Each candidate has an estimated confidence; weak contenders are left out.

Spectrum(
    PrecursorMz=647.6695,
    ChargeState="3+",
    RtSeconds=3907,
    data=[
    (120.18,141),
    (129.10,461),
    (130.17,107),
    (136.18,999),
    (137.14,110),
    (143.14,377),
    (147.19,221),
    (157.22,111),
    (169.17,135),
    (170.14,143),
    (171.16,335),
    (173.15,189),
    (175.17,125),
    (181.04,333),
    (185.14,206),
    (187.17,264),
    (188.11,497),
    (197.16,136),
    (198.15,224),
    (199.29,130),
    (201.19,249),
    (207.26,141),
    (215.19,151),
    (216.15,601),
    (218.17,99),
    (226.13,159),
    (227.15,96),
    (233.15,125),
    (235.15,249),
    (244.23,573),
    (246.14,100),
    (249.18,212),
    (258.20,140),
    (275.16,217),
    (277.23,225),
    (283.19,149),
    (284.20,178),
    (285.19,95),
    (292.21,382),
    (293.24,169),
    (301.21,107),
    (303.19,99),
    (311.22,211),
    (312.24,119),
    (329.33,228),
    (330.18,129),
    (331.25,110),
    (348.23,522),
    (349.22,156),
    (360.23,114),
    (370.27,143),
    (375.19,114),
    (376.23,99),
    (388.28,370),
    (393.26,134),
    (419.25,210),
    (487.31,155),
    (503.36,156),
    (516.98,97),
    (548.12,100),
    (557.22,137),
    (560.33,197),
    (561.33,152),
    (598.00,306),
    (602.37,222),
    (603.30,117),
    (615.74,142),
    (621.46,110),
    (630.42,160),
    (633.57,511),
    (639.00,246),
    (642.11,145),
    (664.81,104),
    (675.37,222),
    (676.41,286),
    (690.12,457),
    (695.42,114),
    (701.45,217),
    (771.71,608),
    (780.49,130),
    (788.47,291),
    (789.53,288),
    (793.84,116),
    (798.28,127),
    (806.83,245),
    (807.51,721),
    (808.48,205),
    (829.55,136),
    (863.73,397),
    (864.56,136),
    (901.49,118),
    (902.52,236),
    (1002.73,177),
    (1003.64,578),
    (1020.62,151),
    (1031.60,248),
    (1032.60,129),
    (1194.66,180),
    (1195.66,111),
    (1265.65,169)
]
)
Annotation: imm Y at 136.18, y14^2+ at 771.71, b2 at 216.15, y2 at 244.23, y12^2+ at 633.57, a2 at 188.11, y1-18 at 129.10, y13^2+ at 690.12, y16^2+ at 863.73, y4 at 388.28, y11^2+ at 598.00, b6 at 676.41, y10 at 1031.60, b2-18 at 198.15, y6 at 602.37, y1 at 147.19, y7 at 701.45, b3-18 at 311.22, y11 at 1194.66, y12 at 1265.65, y5 at 503.36, y4-18 at 370.27, y8 at 829.55, y10 isotope at 1032.60, y6 isotope at 603.30, y11 isotope at 1195.66, y3 at 331.25, a3 at 301.21
Potential peptides:
- NTLAYLAYSDKVVDGSPK, 0.99
Formula: C87H137N21O29
Precursor error: -1.3 ppm
Matched intensity: 39%
Bonds covered: 14 of 17
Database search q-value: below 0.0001
Precursor neutral mass: 1939.987 Da
Order taken from the database: N1-T2, L3-A4, S9-D10

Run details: Sample conditions: organism: Salmonella enterica serovar Typhimurium; material: cells; medium: M9CA medium with glucose. For digestion, trypsin was used. Instrument used: Orbitrap Fusion Lumos. Fragment m/z values are accurate only to about 0.5.